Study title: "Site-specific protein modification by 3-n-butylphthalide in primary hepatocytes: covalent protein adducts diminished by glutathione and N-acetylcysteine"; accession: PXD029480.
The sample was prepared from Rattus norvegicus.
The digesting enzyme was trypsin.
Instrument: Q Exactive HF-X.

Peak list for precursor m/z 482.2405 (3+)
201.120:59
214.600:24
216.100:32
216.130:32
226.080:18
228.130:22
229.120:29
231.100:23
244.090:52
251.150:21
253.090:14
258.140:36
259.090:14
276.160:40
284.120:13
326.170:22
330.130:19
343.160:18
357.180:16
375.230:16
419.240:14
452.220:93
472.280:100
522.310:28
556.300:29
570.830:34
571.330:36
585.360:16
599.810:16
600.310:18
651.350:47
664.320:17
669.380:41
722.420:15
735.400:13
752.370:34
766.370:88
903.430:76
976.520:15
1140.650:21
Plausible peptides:
1. VEEAIHDEFVTR: 99%
Mods: none | Molecular formula: C63H97N17O22 | Theoretical neutral mass: 1443.6994 Da | Intensity explained: 37% | Backbone bonds with an ion: 6 of 11 | Source protein: 10-formyltetrahydrofolate dehydrogenase (Aldh1l2, A0A8I5ZRH3) | Protein's organism: Rattus norvegicus | Precursor neutral mass: 1443.700 Da
Peaks accounted for:
375.230: y3
522.310: y4
651.350: y5
766.370: y6
903.430: y7
452.220: y7++
229.120: b2
664.320: y11-H2O++
201.120: a2
330.130: internal EEA